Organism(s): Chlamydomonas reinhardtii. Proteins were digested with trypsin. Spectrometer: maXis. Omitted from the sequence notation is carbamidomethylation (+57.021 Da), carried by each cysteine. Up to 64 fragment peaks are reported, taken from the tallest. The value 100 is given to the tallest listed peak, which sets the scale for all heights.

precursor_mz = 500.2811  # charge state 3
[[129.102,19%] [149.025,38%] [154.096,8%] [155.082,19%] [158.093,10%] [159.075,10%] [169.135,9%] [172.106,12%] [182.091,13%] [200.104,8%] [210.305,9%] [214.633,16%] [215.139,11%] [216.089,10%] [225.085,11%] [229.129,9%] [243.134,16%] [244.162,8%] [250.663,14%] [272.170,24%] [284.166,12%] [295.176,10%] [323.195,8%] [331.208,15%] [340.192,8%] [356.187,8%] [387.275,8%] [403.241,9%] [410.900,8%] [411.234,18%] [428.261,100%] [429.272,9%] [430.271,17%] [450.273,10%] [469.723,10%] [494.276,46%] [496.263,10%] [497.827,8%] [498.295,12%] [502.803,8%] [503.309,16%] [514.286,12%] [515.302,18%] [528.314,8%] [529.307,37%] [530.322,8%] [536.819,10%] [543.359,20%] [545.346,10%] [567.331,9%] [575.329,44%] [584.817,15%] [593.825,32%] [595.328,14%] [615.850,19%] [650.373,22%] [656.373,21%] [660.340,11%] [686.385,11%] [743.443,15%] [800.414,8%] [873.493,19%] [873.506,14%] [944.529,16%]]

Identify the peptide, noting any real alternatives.
QALEASRAELLAAR (confidence 0.99)

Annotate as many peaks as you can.
158.093 -> y1-NH3, 172.106 -> a2, 182.091 -> b2-H2O, 200.104 -> b2, 229.129 -> y2-NH3, 295.176 -> b3-H2O, 430.271 -> y4, 450.273 -> y8^2, 494.276 -> precursor-H2O^3, 529.307 -> y10^2, 543.359 -> y5, 584.817 -> y11-H2O^2, 593.825 -> y11^2, 650.373 -> y12^2, 743.443 -> y7

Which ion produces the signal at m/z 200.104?
That's b2 at m/z 200.104, in other words the first 2 residues (QA), charge 1+.

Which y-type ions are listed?
y4, y5, y7, y8, y10, y11 and y12.

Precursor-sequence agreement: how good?
From the calculated m/z, 500.2827, an error of -3.2 ppm follows.